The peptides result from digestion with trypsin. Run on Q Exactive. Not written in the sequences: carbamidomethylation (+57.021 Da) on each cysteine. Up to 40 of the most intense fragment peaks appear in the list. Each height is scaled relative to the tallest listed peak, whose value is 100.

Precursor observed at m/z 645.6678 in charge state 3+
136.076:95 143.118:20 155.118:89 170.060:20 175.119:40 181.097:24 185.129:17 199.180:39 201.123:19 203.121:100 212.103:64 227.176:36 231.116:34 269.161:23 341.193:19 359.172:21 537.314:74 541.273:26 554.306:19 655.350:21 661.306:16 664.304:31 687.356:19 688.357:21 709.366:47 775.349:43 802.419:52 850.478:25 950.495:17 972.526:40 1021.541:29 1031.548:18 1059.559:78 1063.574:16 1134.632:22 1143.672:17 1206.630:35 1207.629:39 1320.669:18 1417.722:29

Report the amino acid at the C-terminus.
The residue is arginine (R).

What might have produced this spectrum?
VMSSLPNFSGIFTHLER
Confidence: 0.99

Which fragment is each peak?
y_1 = 175.12, a_2 = 203.12, b_2 = 231.12, int PNF = 359.17, y_4 = 554.31, y_5 = 655.35, y_12^2 = 709.37, y_6 = 802.42, y_8 = 972.53, y_9 = 1059.56, y_10 = 1206.63, y_10 M+1 = 1207.63, y_11 = 1320.67, y_12 = 1417.72

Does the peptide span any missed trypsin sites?
None present.

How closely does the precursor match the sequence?
The theoretical value, m/z 645.6646, yields a relative error of +4.9 ppm.